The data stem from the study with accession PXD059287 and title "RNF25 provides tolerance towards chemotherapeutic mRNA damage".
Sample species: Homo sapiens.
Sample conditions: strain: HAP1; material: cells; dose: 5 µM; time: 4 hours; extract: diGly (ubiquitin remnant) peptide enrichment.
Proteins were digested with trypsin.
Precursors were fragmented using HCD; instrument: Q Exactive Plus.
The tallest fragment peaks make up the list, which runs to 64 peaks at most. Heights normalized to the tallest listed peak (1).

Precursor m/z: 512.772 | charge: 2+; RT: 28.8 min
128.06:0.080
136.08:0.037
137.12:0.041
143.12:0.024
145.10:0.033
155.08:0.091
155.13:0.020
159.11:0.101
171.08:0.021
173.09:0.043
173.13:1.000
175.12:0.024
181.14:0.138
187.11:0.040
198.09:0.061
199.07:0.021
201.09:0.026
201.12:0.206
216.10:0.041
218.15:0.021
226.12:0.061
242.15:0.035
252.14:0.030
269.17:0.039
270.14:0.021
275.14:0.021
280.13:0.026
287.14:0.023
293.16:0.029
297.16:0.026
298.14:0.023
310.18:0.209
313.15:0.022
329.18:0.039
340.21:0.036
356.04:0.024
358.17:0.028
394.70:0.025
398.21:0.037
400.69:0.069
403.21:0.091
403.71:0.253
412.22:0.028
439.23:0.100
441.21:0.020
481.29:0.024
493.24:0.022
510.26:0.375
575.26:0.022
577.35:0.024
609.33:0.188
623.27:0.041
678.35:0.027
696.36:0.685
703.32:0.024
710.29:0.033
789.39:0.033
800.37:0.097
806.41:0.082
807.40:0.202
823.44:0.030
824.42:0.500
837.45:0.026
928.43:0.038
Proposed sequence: SLQSVAEER[Label:13C(6)]
Match probability: 99%
PTMs: a heavy SILAC label on R9
Chemical formula: C35[13C]6H71N13O17
Theoretical neutral mass: 1023.5292 Da
Intensity explained: 75%
Bonds covered: 7 of 8
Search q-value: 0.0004
Protein: Large ribosomal subunit protein eL15 (RPL15, P61313)
Position in protein: 97-105
Protein's organism: Homo sapiens
Measured neutral mass: 1023.529 Da
Stretches of unproven order: S1-L2
Identified fragments:
159.11 internal SV-28
173.09 internal AE-28
173.13 a2
181.14 y1
187.11 internal SV
198.09 internal QS-18
201.09 internal AE
201.12 b2
216.10 internal QS
242.15 internal LQ
293.16 y2-17
310.18 y2
329.18 b3
403.71 y7-18(2+)
439.23 y3
493.24 y4-17
510.26 y4
609.33 y5
678.35 y6-18
696.36 y6
806.41 y7-18
807.40 y7-17
824.42 y7